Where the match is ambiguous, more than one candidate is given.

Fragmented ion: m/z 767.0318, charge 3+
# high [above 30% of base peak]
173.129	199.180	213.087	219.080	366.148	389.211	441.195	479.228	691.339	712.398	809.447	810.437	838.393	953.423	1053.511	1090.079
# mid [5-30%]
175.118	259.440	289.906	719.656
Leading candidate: AM[+15.9949]FLQPDLDSLVDFSTNNQK (high, 90%)
PTMs: oxidation on M2
Molecular formula: C100H155N25O35S
Precursor error: -4.5 ppm
Intensity explained: 49%
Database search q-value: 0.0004
From protein: Myb-binding protein 1A (MYBBP1A, Q9BQG0)
Protein positions: 412-431
Species: Homo sapiens
Fragment ions:
  389.211 y3
  691.339 y6
  838.393 y7
  953.423 y8
  219.080 b2
  366.148 b3
  479.228 b4
  441.195 int. PDLD

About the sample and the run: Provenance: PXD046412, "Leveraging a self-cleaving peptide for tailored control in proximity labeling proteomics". Sampled organism(s): Homo sapiens. Sample conditions: material: cells; extract: streptavidin pull-down of biotinylated proteins. Proteins were subjected to digestion with trypsin. MS/MS acquired on Q Exactive HF. Note that fragments of known charge are reported as if singly charged.